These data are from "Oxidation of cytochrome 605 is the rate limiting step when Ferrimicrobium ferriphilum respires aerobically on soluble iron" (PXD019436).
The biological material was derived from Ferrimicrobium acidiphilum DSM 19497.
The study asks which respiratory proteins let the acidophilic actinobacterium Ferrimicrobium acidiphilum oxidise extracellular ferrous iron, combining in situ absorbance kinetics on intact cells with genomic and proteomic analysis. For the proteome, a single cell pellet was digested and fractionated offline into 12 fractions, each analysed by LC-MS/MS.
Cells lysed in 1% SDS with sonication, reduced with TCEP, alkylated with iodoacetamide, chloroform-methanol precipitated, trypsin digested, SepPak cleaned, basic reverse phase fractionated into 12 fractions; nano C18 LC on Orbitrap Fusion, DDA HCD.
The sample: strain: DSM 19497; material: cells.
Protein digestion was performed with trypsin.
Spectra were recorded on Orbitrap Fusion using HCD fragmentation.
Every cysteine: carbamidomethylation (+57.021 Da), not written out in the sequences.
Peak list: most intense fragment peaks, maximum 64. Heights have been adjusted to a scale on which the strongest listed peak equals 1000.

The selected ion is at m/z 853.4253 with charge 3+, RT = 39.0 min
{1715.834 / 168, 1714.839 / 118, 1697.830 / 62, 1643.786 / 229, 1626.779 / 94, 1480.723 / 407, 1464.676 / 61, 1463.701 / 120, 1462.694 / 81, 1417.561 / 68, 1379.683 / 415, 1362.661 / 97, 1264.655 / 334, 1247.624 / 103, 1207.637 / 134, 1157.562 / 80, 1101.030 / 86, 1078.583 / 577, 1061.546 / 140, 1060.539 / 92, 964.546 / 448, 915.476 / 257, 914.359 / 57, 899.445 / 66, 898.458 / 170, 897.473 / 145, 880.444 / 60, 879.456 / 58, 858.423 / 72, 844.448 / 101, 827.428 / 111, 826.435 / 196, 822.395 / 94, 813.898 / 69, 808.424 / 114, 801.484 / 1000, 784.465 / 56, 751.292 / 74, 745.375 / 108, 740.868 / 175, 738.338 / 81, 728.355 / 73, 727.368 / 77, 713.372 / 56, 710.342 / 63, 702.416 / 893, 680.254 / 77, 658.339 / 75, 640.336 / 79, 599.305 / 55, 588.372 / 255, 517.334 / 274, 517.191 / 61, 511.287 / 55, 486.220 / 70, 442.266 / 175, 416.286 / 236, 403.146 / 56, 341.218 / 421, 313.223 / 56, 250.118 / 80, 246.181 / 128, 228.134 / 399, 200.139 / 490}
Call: NLLTSESVAYTN(deam)GQ(deam)NYVNATGLVK, highly likely, 95%
Mods: deamidation on N12 and deamidation on Q14
Formula: C111H176N28O41
Theoretical neutral mass: 2557.2548 Da
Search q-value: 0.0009
Protein match: Type II secretion system protein G (epsG, A0A0D8FU61)
Protein positions: 57-80
Measured neutral mass: 2557.254 Da
Fragment ions: 200.14 = a2, 228.13 = b2, 246.18 = y2, 313.22 = a3, 341.22 = b3, 403.15 = int. TN(deam)GQ(deam), 416.29 = y4, 442.27 = b4, 511.29 = b5-H2O, 517.33 = y5, 588.37 = y6, 640.34 = b6-H2O, 658.34 = b6, 702.42 = y7, 727.37 = b7-H2O, 728.36 = b7-NH3, 740.87 = y14^2+, 745.38 = b7, 784.47 = y8-NH3, 801.48 = y8, 822.40 = y15^2+, 826.44 = b8-H2O, 844.45 = b8, 897.47 = b9-H2O, 898.46 = b9-NH3, 915.48 = b9, 964.55 = y9, 1060.54 = b10-H2O, 1078.58 = y10, 1157.56 = y22-NH3^2+, 1207.64 = y11, 1247.62 = y12-NH3, 1264.66 = y12, 1362.66 = y13-NH3, 1379.68 = y13, 1463.70 = y14-NH3, 1480.72 = y14, 1626.78 = y15-NH3, 1643.79 = y15, 1714.84 = y16, 1715.83 = y16 M+1